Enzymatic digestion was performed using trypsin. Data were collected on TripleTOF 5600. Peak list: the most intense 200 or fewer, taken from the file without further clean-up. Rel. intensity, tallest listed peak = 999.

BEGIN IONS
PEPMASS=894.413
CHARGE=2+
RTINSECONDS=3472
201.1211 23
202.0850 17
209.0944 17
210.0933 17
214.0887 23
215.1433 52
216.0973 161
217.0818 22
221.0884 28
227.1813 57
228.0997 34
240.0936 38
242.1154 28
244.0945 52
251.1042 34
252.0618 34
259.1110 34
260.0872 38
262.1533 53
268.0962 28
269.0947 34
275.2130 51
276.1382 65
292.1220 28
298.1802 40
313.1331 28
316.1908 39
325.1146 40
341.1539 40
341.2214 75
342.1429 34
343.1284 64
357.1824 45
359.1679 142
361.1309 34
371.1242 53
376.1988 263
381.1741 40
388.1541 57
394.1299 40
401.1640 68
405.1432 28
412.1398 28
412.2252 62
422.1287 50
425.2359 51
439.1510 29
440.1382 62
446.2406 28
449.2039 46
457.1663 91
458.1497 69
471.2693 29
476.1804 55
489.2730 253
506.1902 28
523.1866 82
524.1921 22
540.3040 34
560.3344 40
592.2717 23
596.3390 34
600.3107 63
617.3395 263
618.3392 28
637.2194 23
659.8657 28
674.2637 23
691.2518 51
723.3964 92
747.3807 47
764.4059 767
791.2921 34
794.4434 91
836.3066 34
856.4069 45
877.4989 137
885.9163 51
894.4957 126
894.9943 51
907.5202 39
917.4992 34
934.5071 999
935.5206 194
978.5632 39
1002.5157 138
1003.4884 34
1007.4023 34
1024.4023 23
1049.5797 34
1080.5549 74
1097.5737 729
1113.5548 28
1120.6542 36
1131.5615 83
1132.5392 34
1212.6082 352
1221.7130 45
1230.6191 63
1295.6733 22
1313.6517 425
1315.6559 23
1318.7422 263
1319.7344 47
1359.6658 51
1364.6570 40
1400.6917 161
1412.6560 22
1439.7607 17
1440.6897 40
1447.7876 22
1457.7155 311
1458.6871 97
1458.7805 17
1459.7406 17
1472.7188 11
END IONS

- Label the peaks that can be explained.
  y2 (262.1533), y3 (376.1988), y4 (489.2730), y5 (617.3395), y6 (764.4059), y7 (877.4989), y8 (934.5071), y9 (1097.5737), y10 (1212.6082), y11 (1313.6517), y12 (1400.6917), y13 (1457.7155), b2 (216.0973), b4 (388.1541), b7 (691.2518), b10 (1024.4023), b13 (1412.6560), y3-NH3 (359.1679), y4-H2O (471.2693), y5-NH3 (600.3107), y6-NH3 (747.3807), y8-NH3 (917.4992), y9-NH3 (1080.5549), y13-NH3 (1440.6897), b4-NH3 (371.1242), b5-H2O (457.1663), b5-NH3 (458.1497), b8-H2O (836.3066), b10-NH3 (1007.4023), prec-NH3++ (885.9163), internal TD (217.0818), internal DGS (260.0872), internal GIFQ (446.2406), internal DYGI (449.2039), y5 isotope (618.3392)

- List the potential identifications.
  1. NTDGSTDYGIFQINSR (99%)

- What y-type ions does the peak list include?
  y2, y3, y4, y5, y6, y7, y8, y9, y10, y11, y12 and y13.

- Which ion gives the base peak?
  Identity of m/z 934.5071: y8 - the last 8 residues (GIFQINSR), charge 1+.